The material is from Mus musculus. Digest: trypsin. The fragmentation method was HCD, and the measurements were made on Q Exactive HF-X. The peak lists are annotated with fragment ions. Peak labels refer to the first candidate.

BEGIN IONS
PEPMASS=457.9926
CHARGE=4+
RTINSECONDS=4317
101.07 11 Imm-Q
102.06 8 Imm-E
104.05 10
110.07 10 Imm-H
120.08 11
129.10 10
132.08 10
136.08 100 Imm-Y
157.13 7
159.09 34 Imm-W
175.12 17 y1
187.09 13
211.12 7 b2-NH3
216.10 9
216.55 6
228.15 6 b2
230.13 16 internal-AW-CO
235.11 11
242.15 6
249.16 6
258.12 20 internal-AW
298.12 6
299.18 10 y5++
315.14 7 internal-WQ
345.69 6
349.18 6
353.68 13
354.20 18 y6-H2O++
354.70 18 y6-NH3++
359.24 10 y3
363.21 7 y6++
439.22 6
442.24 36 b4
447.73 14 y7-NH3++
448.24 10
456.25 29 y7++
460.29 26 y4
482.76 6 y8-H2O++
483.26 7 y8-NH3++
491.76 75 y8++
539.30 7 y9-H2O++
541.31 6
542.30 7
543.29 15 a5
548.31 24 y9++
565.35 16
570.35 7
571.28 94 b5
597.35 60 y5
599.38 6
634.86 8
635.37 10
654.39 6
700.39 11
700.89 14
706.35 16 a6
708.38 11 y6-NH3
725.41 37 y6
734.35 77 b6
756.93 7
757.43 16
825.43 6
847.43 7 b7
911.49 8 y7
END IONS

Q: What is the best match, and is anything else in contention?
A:
1. ARVDEYLAWQHTALR 99%

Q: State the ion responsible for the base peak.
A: m/z: 136.08 | Ion: Imm-Y | Description: the immonium ion of tyrosine

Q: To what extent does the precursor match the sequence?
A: m/z (calc) = 457.9918; error = +1.8 ppm.